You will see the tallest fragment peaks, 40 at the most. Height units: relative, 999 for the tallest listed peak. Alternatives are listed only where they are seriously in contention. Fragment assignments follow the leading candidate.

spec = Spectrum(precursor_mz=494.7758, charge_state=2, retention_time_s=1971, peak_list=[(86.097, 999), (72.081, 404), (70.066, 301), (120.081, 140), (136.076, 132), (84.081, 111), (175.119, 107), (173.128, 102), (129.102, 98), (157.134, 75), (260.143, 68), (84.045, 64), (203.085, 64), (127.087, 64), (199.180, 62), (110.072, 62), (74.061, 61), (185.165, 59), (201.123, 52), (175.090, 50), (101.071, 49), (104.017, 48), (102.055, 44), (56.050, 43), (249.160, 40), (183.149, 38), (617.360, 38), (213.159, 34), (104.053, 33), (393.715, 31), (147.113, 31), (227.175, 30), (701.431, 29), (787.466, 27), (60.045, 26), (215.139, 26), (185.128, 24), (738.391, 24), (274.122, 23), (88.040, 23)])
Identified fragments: 60.05: imm(S), 86.10: imm(L/I), 175.12: y1, 260.14: a2, 701.43: y7
Best candidate: C[+71.0371]LAALASLR, unlikely, 35%

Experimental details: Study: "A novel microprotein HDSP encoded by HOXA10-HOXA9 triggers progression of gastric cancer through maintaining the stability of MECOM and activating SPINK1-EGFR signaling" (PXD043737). The sample was prepared from Homo sapiens. The digesting enzyme was trypsin. MS instrument: Q Exactive HF | fragmentation: HCD.